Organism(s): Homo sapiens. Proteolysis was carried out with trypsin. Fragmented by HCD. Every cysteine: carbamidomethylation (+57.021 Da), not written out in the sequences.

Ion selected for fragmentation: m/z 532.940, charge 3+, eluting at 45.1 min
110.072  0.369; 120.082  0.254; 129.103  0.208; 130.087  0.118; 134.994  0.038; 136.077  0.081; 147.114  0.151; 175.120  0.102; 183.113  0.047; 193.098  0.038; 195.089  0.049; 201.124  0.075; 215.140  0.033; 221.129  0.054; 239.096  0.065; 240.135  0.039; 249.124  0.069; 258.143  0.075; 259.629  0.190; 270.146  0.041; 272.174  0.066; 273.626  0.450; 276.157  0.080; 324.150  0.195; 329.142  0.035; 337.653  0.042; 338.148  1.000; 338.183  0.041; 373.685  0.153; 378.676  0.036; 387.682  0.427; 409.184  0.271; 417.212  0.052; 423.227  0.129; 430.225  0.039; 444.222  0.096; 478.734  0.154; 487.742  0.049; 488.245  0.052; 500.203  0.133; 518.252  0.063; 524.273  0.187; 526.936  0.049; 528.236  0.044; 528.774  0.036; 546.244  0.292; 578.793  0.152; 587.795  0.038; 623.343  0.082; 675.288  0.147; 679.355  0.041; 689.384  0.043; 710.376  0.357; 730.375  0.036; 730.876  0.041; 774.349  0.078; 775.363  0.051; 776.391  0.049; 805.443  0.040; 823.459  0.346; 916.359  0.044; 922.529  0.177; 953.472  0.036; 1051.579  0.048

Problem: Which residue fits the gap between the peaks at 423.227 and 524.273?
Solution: For a gap of 101.046, the match is threonine (T), with residue mass 101.048.

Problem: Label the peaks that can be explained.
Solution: {"y1 +K": 147.114, "y2 +E": 276.157, "y3 +F": 423.227, "y4 +T": 524.273, "y5 +V": 623.343, "y6 +S": 710.376, "y7 +I": 823.459, "y8 +V": 922.529, "y9 +Q(deam)": 1051.579, "y13^2": 730.375, "b2 +HG": 195.089, "b4 +VD": 409.184, "b5 +H": 546.244, "b5^2": 273.626, "b6 +Q(deam)": 675.288, "b6^2": 338.148, "b7^2 +V": 387.682, "b8^2 +I": 444.222, "b9^2 +S": 487.742, "b11^2 +VT": 587.795, "y1-H2O": 129.103, "y1-NH3": 130.087, "y2-H2O": 258.143, "y7-H2O": 805.443, "b5-H2O": 528.236, "b6-H2O^2": 329.142, "b7-H2O^2": 378.676, "b9-H2O^2": 478.734, "b11-H2O^2": 578.793, "a5": 518.252, "precursor-H2O^3": 526.936, "internal-IS-H2O": 183.113, "internal-IS": 201.124, "internal-TF-CO": 221.129, "internal-TF": 249.124, "imm H": 110.072, "imm F": 120.082, "b9^2+i": 488.245, "y13^2+i": 730.876}

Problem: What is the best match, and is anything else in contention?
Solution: HGVDHQ(deam)VISVTFEK, probability 99%

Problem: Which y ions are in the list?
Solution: y1, y2, y3, y4, y5, y6, y7, y8, y9 and y13.

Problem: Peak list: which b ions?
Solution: b2, b4, b5, b6, b7, b8, b9 and b11.